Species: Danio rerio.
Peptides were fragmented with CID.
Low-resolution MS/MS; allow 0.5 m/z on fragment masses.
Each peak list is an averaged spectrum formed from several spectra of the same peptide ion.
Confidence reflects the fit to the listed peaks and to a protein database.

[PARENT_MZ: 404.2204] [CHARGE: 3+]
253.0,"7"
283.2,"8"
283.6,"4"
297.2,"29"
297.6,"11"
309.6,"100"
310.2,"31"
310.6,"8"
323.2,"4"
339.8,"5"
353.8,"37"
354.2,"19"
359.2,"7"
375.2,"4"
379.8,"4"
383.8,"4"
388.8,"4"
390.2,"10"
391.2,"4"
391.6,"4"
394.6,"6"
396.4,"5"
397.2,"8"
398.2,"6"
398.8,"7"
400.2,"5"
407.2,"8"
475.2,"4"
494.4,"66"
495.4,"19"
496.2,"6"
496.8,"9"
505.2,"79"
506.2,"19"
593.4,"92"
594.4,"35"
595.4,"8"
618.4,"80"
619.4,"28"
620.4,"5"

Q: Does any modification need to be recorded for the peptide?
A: No, there is none to report.

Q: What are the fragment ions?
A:
390.2	y3+ +QDK
505.2	y4+ +D
618.4	y5+ +I
309.6	y5++
359.2	y6++ +V
494.4	b4+
593.4	b5+ +V
297.2	b5++
353.8	b6++ +I
495.4	b4+ M+1
506.2	y4+ M+1
594.4	b5+ M+1
619.4	y5+ M+1

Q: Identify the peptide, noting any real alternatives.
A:
1. KAFFVIDQDK - 99%

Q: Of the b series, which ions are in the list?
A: b4, b5 and b6.